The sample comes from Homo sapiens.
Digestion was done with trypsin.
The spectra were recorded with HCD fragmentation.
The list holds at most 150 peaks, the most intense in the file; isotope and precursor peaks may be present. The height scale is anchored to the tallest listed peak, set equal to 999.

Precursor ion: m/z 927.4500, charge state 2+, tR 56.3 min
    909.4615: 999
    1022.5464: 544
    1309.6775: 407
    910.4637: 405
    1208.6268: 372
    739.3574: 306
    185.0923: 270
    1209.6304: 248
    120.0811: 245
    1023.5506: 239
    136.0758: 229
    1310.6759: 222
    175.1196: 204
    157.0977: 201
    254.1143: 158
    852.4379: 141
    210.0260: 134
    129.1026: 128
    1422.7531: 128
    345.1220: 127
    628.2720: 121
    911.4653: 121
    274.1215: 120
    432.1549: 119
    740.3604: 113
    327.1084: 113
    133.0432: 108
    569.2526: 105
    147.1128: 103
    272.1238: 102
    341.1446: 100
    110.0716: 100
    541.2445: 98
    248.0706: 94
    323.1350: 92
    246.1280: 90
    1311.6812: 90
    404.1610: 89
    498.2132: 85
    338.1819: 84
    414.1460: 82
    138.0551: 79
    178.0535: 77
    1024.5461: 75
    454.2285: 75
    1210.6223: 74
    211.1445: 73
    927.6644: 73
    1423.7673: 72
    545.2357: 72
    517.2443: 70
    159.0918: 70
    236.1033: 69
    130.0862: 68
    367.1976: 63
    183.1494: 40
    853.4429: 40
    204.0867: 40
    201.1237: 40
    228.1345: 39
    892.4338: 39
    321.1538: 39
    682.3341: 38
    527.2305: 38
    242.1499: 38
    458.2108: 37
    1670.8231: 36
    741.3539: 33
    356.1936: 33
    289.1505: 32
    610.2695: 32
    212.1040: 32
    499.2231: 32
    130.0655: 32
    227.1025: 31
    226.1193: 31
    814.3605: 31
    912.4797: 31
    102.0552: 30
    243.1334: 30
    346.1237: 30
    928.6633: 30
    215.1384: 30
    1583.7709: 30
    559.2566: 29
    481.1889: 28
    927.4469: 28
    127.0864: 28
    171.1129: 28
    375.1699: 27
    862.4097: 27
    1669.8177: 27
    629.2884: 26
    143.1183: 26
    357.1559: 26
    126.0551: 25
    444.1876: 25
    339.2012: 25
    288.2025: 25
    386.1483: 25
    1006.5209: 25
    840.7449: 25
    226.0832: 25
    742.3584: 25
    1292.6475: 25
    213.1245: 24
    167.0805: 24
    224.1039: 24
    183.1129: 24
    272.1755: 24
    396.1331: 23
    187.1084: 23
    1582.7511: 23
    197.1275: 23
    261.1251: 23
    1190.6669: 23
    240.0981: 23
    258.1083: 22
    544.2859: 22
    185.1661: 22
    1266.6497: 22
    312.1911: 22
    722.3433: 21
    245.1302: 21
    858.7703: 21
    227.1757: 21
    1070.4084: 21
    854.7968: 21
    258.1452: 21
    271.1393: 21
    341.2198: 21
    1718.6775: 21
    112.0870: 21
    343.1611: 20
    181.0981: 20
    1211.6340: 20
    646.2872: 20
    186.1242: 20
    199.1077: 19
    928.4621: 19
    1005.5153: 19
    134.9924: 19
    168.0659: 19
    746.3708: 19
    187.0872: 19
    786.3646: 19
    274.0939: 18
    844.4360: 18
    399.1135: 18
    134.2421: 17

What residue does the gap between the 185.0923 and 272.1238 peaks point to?
Delta = 87.0315; match: serine (S) (residue mass 87.0320).

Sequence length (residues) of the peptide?
16 amino acid residues.

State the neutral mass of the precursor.
1852.885 Da [(m/z − 1.00728) × 2].

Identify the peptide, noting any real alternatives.
SPSC(+57.02)LTWLGLGIAC(+57.02)YR (0.90)

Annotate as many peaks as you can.
175.1196 is y1, 338.1819 is y2, 498.2132 is y3, 569.2526 is y4, 682.3341 is y5, 739.3574 is y6, 852.4379 is y7, 909.4615 is y8, 1022.5464 is y9, 1208.6268 is y10, 1309.6775 is y11, 1422.7531 is y12, 1669.8177 is y14, 185.0923 is b2, 272.1238 is b3, 432.1549 is b4, 545.2357 is b5, 646.2872 is b6, 321.1538 is y2-NH3, 481.1889 is y3-NH3, 892.4338 is y8-NH3, 1005.5153 is y9-NH3, 1292.6475 is y11-NH3, 167.0805 is b2-H2O, 254.1143 is b3-H2O, 414.1460 is b4-H2O, 527.2305 is b5-H2O, 628.2720 is b6-H2O, 814.3605 is b7-H2O, 157.0977 is a2, 404.1610 is a4, 517.2443 is a5, 143.1183 is internal LG-CO, 171.1129 is internal LG, 197.1275 is internal LT-H2O, 215.1384 is internal LT, 228.1345 is internal GLG, 242.1499 is internal GIA, 246.1280 is internal C(+57.02)L-CO, 248.0706 is internal SC(+57.02), 274.1215 is internal C(+57.02)L, 341.2198 is internal LGLG, 345.1220 is internal PSC(+57.02), 375.1699 is internal C(+57.02)LT, 559.2566 is internal PSC(+57.02)LT, 112.0870 is imm R-NH3, 133.0432 is imm C(cam), 136.0758 is imm Y, 159.0918 is imm W, 346.1237 is internal PSC(+57.02) isotope, 740.3604 is y6 isotope, 853.4429 is y7 isotope, 910.4637 is y8 isotope, 911.4653 is y8 2nd isotope, 1023.5506 is y9 isotope, 1024.5461 is y9 2nd isotope, 1209.6304 is y10 isotope, 1310.6759 is y11 isotope, 1311.6812 is y11 2nd isotope, 1423.7673 is y12 isotope, 1670.8231 is y14 isotope

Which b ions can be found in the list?
b2, b3, b4, b5 and b6.

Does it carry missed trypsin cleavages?
No missed sites.

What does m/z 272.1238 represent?
It is b3 at m/z 272.1238: the first 3 residues (SPS), charge 1+.